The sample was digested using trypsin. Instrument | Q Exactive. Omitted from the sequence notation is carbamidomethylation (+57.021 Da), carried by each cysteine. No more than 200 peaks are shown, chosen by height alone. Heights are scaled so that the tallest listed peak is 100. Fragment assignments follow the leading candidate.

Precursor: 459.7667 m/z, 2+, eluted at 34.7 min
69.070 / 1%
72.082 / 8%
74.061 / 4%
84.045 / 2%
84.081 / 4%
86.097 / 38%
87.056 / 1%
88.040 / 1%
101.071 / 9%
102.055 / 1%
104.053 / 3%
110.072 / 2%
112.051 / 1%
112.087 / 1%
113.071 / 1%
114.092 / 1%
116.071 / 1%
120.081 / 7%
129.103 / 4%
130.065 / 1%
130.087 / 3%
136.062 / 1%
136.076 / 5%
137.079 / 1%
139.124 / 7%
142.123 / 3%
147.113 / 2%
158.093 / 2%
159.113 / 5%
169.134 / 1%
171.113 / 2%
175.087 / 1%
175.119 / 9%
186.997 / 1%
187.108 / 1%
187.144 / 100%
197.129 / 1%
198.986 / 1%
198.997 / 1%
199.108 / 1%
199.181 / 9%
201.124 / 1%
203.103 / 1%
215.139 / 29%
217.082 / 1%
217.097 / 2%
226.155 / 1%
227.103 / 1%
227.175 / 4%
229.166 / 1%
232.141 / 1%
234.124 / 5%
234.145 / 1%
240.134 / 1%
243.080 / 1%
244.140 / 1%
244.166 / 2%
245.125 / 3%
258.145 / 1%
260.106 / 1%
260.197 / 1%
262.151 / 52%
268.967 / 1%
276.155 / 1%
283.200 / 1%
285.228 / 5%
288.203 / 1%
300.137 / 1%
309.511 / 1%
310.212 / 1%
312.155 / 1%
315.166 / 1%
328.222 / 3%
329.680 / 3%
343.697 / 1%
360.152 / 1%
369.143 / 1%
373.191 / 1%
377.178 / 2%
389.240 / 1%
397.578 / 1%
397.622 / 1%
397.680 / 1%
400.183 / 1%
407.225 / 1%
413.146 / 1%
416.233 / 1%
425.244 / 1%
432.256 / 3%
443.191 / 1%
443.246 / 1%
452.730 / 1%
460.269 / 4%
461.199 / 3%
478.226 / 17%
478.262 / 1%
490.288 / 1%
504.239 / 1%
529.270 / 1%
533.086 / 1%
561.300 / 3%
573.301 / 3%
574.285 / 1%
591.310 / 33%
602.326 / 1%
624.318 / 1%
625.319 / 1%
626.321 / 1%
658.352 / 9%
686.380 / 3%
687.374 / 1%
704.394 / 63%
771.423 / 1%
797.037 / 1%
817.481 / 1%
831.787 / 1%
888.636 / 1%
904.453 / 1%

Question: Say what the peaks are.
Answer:
- 175.119: y1 +R
- 262.151: y2 +S
- 377.178: y3 +D
- 478.226: y4 +T
- 591.310: y5 +L
- 704.394: y6 +I
- 817.481: y7 +I
- 215.139: b2 +TI
- 328.222: b3 +I
- 158.093: y1-17
- 244.140: y2-18
- 245.125: y2-17
- 360.152: y3-17
- 573.301: y5-18
- 574.285: y5-17
- 686.380: y6-18
- 687.374: y6-17
- 343.697: y6-18(2+)
- 197.129: b2-18
- 310.212: b3-18
- 74.061: a1
- 187.144: a2
- 199.181: internal-II-28
- 217.082: internal-TD
- 227.175: internal-II
- 86.097: Imm-L/I
- 88.040: Imm-D
- 112.087: Imm-R-17

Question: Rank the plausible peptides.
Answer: TIILTDSR
Probability correct: 99%

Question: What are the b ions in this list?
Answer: b2 and b3.

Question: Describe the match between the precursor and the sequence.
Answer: The error is +0.7 ppm, given a calculated m/z of 459.7664.